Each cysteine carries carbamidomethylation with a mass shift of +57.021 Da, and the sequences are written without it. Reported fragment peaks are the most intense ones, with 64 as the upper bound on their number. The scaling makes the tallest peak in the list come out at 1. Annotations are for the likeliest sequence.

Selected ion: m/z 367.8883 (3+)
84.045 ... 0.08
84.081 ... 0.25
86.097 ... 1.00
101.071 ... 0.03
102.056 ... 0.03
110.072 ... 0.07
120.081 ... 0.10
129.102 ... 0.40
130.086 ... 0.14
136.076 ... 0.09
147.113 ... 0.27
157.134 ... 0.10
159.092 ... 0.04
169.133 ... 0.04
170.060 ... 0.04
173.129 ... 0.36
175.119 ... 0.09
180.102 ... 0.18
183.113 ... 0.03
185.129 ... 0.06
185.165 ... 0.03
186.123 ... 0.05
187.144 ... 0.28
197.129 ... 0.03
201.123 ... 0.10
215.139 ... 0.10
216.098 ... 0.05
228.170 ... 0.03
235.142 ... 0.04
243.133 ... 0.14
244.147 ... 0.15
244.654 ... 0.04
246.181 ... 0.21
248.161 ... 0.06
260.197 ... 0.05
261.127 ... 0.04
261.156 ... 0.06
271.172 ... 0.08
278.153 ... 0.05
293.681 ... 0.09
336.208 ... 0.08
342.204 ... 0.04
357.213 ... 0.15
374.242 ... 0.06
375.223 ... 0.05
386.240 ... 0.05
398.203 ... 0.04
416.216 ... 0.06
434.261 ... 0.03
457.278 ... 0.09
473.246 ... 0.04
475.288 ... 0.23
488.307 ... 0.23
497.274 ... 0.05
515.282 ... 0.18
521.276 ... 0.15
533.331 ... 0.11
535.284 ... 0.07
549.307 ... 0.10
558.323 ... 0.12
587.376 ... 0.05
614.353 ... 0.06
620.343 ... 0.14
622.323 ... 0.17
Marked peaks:
- y_1 +K, 147.113
- y_2 +V, 246.181
- y_3 +E, 375.223
- y_4 +L, 488.307
- y_5 +V, 587.376
- b_4, 416.216
- b_5 +V, 515.282
- b_6 +V, 614.353
- y_1-H2O, 129.102
- y_1-NH3, 130.086
- y_2-H2O, 228.170
- y_3-H2O, 357.213
- b_4-H2O, 398.203
- b_5-H2O, 497.274
- internal VLE, 342.204
- immonium E-H2O, 84.045
- immonium K-NH3, 84.081
- immonium L/I, 86.097
- immonium E, 102.056
Assignment: TGKEVVLEVK (0.99)
Chemical formula: C49H88N12O16
Calculated monoisotopic mass: 1100.6441 Da
Matched intensity: 45%
Cleavages seen: 6 of 9
Protein: Alpha-1-syntrophin (Snta1, Q61234)
Residues: 152-161
Organism: Mus musculus
Observed mass: 1100.643 Da
Stretches of unproven order: T1-E4

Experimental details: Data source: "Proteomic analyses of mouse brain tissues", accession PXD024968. Species: Mus musculus. Digestion protease: trypsin. Acquisition: HCD on Q Exactive HF.